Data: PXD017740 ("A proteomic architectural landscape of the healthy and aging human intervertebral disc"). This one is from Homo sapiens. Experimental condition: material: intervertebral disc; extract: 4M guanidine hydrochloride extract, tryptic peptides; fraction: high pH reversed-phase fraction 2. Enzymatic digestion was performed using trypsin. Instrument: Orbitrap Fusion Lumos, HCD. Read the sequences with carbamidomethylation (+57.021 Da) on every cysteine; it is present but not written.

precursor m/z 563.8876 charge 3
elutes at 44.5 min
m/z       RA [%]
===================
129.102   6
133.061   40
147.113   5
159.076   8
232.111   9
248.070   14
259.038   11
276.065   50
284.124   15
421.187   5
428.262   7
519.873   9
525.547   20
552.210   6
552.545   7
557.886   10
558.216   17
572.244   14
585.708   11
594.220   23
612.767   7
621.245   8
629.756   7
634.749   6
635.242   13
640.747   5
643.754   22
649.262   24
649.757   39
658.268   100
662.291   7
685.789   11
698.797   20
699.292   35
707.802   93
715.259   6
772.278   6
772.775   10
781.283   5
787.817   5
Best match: DCVGDVTENQICNK + a calcium ion in place of two protons (+37.947 Da) (site open) (prob. 90%)
Protein: Thrombospondin-1 (THBS1, P07996); Position in protein: 530-543; Neutral mass: 1688.641 Da
Labelled peaks: y1-H2O at 129.102, y1 at 147.113, a2 at 248.070, b2 at 276.065, y3 at 421.187, y13(3+) at 525.547, precursor-H2O(3+) at 557.886, precursor-NH3(3+) at 558.216, y9(2+) at 572.244, y10-NH3(2+) at 621.245, y10(2+) at 629.756, y11-H2O(2+) at 649.262, y11-NH3(2+) at 649.757, y11(2+) at 658.268, y12-H2O(2+) at 698.797, y12-NH3(2+) at 699.292, y12(2+) at 707.802, y13(2+) at 787.817